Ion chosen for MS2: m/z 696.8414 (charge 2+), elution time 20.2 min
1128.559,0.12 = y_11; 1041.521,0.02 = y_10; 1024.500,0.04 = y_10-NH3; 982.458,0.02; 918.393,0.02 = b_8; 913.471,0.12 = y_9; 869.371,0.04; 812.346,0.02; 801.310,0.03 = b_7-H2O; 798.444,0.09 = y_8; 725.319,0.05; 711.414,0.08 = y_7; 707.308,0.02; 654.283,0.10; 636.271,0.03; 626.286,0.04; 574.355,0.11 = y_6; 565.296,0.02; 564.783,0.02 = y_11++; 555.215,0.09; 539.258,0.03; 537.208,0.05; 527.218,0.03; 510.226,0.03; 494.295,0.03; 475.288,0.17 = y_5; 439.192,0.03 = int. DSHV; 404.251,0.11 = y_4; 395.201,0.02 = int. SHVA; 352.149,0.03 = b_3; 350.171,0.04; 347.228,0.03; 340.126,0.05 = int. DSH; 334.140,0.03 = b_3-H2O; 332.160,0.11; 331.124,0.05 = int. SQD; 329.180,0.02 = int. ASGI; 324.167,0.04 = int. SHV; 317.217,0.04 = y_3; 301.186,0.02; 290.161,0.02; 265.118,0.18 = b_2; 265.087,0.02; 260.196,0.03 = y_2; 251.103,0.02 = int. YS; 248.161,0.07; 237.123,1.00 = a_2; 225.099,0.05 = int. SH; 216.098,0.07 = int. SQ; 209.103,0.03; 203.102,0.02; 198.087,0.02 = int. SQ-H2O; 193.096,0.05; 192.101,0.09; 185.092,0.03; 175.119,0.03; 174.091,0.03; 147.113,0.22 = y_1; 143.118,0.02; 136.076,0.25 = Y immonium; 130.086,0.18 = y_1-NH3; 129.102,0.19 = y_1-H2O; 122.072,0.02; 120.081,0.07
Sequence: TYSQDSHVASGIK, 99%
Error: +0.1 ppm; Cleavages seen: 11 of 12; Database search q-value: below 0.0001; From protein: Biopolymer transport protein ExbB (exbB, B4F2Y7); Residues: 200-212; Neutral mass: 1391.668 Da; Residues the ladder does not order: T1-Y2

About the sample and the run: Species listed for the study: Candida albicans and Proteus mirabilis HI4320. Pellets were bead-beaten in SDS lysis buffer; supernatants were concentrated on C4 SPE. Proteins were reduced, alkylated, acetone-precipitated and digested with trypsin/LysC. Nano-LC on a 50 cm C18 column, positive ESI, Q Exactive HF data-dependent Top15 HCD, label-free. Conditions of this sample: strain: HI4320; medium: KBM cell culture medium; treatment: none (unconditioned medium); time: 5 h. Digested with trypsin. The instrument used was Q Exactive HF.